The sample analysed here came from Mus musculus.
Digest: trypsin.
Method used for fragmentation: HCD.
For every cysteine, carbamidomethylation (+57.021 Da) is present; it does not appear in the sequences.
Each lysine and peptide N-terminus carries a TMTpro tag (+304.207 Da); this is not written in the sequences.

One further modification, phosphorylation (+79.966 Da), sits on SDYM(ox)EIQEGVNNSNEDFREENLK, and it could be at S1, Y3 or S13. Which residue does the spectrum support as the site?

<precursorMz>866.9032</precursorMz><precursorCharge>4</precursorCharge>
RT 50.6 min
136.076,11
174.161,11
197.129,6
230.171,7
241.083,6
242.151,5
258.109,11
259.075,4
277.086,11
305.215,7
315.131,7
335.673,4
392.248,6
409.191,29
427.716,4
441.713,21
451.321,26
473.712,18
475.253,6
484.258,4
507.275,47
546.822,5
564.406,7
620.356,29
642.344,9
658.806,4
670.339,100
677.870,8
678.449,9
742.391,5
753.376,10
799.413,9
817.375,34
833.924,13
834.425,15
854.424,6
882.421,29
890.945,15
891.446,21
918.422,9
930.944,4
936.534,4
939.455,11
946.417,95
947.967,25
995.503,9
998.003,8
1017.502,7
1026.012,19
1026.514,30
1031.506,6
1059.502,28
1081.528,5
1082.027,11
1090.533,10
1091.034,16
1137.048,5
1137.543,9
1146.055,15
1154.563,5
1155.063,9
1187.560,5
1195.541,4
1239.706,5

The modification is located at S13, i.e. SDYM(ox)EIQEGVNNS(ph)NEDFREENLK. b3+ at 670.339, b4+ at 817.375 and b5+ at 946.417 can be explained by S13 but not by Y3. b2+ at 507.275, b3+ at 670.339 and b5+ at 946.417 can be matched with the modification on S13, but not with it on S1.

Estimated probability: 99%
Peak assignments:
ion	m/z
imm(Y)	136.076
internal IQ	242.151
internal QE	258.109
internal M(ox)E-H2O	259.075
internal M(ox)E	277.086
tag ion	305.215
internal QEG	315.131
b1+	392.248
y1+	451.321
b2+	507.275
y6++	546.822
y2+	564.406
y7++	620.356
a3+	642.344
b3+	670.339
y8++	677.870
y3+	678.449
y9++	742.391
b4-CH4SO+	753.376
y10++	799.413
b4+	817.375
y11-H3PO4++	833.924
y11-H3PO4++ isotope	834.425
b5-CH4SO+	882.421
y12-H3PO4++	890.945
y12-H3PO4++ isotope	891.446
a5+	918.422
y5+	936.534
b5+	946.417
y13-H3PO4++	947.967
b6-CH4SO+	995.503
y15-H3PO4++	1026.012
y15-H3PO4++ isotope	1026.514
a6+	1031.506
b6+	1059.502
y16-H3PO4++	1090.533
y16-H3PO4++ isotope	1091.034
y17-H3PO4++	1154.563
y17-H3PO4++ isotope	1155.063
b7+	1187.560
y7+	1239.706